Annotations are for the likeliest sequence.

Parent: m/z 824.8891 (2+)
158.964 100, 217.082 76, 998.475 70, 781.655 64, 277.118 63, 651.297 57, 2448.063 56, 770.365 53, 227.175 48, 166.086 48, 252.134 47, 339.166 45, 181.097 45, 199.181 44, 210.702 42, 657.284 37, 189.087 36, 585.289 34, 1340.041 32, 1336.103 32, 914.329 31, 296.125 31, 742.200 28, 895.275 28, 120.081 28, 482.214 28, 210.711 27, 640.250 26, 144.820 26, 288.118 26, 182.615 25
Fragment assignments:
* 120.08 = F immonium
* 166.09 = y1+
* 199.18 = a2+
* 227.18 = b2+
* 277.12 = y2-H2O+
* 288.12 = ASE internal
* 585.29 = b5+
* 651.30 = y6+
* 770.37 = b7+
* 998.48 = b9+
Call: IIDQDANLDPTASEF, probable
Modifications: none | Precursor error: +0.5 ppm | Bonds covered: 5 of 14 | Source protein: Putative Surface associated S-layer protein (NCAV_0187, A0A2K5AP30) | Species: Candidatus Nitrosocaldus | Measured neutral mass: 1647.764 Da | Termini: one end was not made by the enzyme | Order not shown by the fragments: D3-D5, A6-N7, L8-D9, P10-E14

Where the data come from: The origin of the sample is Candidatus Nitrosocaldus cavascurensis. Membranes isolated by ultracentrifugation, solubilized with DDM, separated on 3-12% blue-native PAGE; bands excised, reduced, alkylated, trypsin digested, StageTip desalted; nanoLC (UltiMate 3000) Q Exactive HF-X, HCD, label-free. The sample: material: cell membrane fraction; medium: freshwater medium with 1 mM ammonium chloride and 1 mM pyruvate; setting: bioreactor batch culture at 68 °C, pH 7.0; extract: n-dodecyl-beta-D-maltoside solubilized membrane proteins, blue-native PAGE gel bands. Proteins were subjected to digestion with trypsin. Fragment peaks have been charge-reduced to 1+ wherever their charge could be determined.